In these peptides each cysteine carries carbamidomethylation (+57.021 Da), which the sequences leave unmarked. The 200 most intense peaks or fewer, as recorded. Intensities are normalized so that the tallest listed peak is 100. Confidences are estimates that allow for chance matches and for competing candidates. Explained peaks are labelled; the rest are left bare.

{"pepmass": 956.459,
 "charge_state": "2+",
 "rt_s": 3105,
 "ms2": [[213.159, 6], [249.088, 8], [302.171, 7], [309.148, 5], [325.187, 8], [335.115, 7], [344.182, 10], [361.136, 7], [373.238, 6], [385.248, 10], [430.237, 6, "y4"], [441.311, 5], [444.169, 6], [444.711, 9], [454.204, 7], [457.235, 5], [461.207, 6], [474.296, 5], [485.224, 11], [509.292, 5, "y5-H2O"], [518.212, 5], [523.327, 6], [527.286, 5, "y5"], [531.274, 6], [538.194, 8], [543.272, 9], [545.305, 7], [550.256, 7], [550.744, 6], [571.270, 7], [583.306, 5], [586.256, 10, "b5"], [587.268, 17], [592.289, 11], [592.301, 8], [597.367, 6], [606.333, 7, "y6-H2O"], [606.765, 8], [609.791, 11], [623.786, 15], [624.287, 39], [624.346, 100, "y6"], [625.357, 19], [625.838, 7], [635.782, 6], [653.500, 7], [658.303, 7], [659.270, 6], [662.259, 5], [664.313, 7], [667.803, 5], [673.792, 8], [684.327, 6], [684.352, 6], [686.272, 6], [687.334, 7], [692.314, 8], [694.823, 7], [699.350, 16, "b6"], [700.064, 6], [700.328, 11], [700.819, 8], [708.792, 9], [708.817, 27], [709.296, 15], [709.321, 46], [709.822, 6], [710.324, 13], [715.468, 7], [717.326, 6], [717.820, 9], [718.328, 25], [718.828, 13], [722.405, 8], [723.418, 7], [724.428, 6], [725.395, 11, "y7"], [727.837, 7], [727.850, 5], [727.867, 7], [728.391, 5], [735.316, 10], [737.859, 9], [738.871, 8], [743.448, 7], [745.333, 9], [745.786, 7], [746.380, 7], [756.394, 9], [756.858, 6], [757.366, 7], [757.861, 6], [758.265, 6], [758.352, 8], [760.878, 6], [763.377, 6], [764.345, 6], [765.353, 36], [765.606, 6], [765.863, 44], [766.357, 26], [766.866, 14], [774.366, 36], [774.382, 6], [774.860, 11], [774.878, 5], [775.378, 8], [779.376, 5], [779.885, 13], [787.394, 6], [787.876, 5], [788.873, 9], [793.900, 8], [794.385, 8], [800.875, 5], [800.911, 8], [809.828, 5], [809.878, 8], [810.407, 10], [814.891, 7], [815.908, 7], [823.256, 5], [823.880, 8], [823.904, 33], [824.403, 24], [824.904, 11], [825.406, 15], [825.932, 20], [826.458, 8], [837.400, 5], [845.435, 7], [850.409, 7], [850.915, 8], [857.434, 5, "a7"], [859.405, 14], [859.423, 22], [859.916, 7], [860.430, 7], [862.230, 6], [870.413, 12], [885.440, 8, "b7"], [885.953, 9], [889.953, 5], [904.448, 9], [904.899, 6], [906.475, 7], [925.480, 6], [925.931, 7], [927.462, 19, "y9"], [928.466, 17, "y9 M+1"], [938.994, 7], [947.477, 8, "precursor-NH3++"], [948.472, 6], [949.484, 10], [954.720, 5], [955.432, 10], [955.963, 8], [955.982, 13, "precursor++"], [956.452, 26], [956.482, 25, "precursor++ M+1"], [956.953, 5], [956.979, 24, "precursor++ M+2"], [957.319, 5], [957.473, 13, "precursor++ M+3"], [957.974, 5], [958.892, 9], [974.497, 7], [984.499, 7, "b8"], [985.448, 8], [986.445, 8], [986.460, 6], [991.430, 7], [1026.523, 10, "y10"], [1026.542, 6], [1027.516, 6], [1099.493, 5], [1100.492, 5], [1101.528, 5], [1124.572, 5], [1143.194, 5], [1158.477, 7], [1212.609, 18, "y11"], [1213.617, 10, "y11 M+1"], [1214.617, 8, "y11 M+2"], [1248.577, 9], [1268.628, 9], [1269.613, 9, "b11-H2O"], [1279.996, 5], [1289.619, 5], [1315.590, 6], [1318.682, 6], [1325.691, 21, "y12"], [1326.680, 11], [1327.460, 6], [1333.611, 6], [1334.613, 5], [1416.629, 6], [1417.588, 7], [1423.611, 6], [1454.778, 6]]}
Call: TCPVQLWVDSTPPPGTR selected as M+1
Estimated confidence: 0.75
Not ruled out: TCPVQ[+0.9840]LWVDSTPPPGTR, 0.10
Either deamidation, or the instrument picked a heavier isotope.
Protein's organism: Homo sapiens | Measured neutral mass: 1910.903 Da (M+1 peak)

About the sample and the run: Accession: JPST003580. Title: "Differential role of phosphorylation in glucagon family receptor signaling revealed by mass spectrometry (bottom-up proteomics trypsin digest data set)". Biological source: Homo sapiens. Conditions of this sample: strain: FreeStyle 293-F; material: cells; treatment: glucagon (1-29); dose: 1 µM; time: 10 min. The peptides result from digestion with trypsin.